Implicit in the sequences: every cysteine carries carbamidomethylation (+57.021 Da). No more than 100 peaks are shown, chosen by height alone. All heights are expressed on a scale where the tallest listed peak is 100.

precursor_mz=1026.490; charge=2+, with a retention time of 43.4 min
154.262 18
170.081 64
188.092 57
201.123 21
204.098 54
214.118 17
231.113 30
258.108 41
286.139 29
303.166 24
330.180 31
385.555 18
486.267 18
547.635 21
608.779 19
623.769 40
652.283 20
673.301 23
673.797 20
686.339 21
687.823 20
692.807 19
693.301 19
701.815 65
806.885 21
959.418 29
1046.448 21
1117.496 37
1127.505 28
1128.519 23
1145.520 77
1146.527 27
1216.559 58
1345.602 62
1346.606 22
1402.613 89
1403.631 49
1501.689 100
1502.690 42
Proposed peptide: VYTGTHGNESVAEGVFTVNA (90%)
Mods: none; Chemical formula: C89H134N24O32; Calculated mass: 2050.9596 Da; Matched intensity: 65%; Bond coverage: 9 of 19; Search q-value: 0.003; Observed mass: 2050.965 Da
Matched peaks:
201.123 internal-TV
204.098 y2
214.118 internal-VN
258.108 internal-AEG
286.139 y3-NH3
303.166 y3
608.779 b12²⁺
673.301 b13²⁺
673.797 b13²⁺ isotope
692.807 b14-H2O²⁺
693.301 b14-NH3²⁺
701.815 b14²⁺
959.418 b9
1046.448 b10
1127.505 b11-H2O
1145.520 b11
1146.527 b11 isotope
1216.559 b12
1345.602 b13
1346.606 b13 isotope
1402.613 b14
1501.689 b15
1502.690 b15 isotope

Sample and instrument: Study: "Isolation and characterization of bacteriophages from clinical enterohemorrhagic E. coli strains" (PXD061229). Experimental condition: organism: Escherichia phage; strain: phi345; material: CsCl-purified phage particles; shiga toxin gene: stx2a present. The peptides come from proteins digested with trypsin. MS2 spectra: HCD, acquired on Orbitrap Fusion Lumos.